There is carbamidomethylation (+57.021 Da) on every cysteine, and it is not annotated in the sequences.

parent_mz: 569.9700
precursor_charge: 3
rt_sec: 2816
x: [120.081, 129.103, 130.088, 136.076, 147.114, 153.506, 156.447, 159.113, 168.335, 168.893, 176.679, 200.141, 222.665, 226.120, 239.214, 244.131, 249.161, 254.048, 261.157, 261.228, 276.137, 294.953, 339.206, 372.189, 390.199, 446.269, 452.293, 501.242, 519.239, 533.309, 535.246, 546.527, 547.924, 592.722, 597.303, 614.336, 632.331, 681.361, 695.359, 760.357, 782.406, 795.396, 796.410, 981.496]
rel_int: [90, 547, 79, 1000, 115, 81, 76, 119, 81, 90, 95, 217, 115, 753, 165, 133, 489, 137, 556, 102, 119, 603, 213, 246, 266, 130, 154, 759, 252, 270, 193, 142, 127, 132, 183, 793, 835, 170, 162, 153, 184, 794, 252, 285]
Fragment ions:
y_1+ +K 147.11
y_2+ +N 261.16
y_3+ +E 390.20
y_4+ +E 519.24
y_5+ +L 632.33
y_6+ +Y 795.40
y_8+ +SV 981.50
b_2+ +KM(ox) 276.14
b_4+ +PQ 501.24
b_5+ +L 614.34
y_1-H2O+ 129.10
y_1-NH3+ 130.09
y_2-NH3+ 244.13
y_3-H2O+ 372.19
b_5-NH3+ 597.30
PQ internal 226.12
PQL internal 339.21
YLEE internal 535.25
imm. Y 136.08
Top hit: KM(ox)PQLLSVYLEENK, probability 0.99
PTMs: oxidation on M2; Elemental formula: C76H126N18O24S; Mass error: -1.8 ppm; Share of listed intensity explained: 65%; Bonds covered: 10 of 13; Protein match: Leucine-rich repeat neuronal protein 3 (LRRN3, Q9H3W5); Residues whose order the peaks leave open: K1-M2, P3-Q4, S7-V8

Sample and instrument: The sample material stems from Homo sapiens. Digestion protease: trypsin. The fragmentation method was HCD.